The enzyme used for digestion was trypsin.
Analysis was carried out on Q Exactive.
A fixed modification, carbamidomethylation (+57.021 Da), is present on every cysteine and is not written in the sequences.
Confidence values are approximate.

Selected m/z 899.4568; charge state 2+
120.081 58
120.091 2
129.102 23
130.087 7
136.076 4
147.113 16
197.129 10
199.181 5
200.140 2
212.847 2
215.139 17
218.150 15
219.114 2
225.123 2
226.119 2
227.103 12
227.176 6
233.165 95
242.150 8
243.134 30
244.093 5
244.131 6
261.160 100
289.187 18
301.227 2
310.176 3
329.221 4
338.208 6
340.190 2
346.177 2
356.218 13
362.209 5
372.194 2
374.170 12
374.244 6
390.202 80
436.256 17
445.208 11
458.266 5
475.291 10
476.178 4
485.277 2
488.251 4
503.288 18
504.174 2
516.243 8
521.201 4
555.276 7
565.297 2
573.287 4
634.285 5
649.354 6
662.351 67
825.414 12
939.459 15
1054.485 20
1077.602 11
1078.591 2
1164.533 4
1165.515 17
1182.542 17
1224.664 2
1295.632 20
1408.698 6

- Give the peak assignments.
  147.113 → y1
218.150 → y2
289.187 → y3
436.256 → y4
565.297 → y5
662.351 → y6
825.414 → y7
939.459 → y8
1054.485 → y9
1182.542 → y10
1295.632 → y11
261.160 → b2
390.202 → b3
503.288 → b4
129.102 → y1-H2O
130.087 → y1-NH3
200.140 → y2-H2O
1164.533 → y10-H2O
1165.515 → y10-NH3
372.194 → b3-H2O
485.277 → b4-H2O
233.165 → a2
362.209 → a3
475.291 → a4
199.181 → internal-IL-CO
215.139 → internal-LE-CO
219.114 → internal-FA
225.123 → internal-LE-H2O
227.103 → internal-PE
227.176 → internal-IL
242.150 → internal-LQ
243.134 → internal-LE
244.093 → internal-QD
338.208 → internal-LEI-H2O
356.218 → internal-LEI
374.170 → internal-PEF
445.208 → internal-PEFA
516.243 → internal-PEFAA
521.201 → internal-QDNY
120.081 → immonium F
136.076 → immonium Y

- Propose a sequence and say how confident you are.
  FLEILQDNYPEFAAK
How sure: high

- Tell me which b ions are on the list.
  b2, b3 and b4.

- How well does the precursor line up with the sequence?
  The calculated m/z is 899.4565, so the error is +0.3 ppm.